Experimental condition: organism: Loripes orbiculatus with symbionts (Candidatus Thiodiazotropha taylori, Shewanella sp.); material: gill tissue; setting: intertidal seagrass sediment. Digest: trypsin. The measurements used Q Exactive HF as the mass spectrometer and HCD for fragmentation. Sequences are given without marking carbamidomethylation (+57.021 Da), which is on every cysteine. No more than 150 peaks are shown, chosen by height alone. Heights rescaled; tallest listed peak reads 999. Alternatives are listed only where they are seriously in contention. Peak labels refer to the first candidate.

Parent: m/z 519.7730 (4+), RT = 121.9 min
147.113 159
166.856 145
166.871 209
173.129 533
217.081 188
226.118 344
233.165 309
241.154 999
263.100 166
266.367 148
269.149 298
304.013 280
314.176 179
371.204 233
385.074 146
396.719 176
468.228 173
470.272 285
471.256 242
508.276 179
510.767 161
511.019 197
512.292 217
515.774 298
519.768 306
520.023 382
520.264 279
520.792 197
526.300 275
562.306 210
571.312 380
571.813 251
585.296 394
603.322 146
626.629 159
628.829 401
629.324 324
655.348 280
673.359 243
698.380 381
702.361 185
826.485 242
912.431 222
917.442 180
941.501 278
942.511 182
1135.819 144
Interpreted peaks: [(241.15, "a2"), (628.83, "y11++"), (585.30, "y5"), (520.02, "precursor++++ iso1"), (698.38, "y6"), (571.31, "y10++"), (519.77, "precursor++++"), (269.15, "b2"), (470.27, "y4"), (655.35, "b5-H2O"), (941.50, "y8"), (526.30, "b4-H2O"), (571.81, "y10++ iso1"), (673.36, "b5"), (471.26, "y8++"), (826.49, "y7"), (371.20, "y3"), (562.31, "y10-H2O++"), (217.08, "internal-DT"), (702.36, "y12++"), (942.51, "y8 iso1"), (917.44, "b7-H2O"), (468.23, "b7++"), (147.11, "y1"), (603.32, "y15+++")]
What it could be:
* [Delta:H(2)C(2)]-EIKFEFDTVDKLDVSHK - 80%
* something unlisted - 20%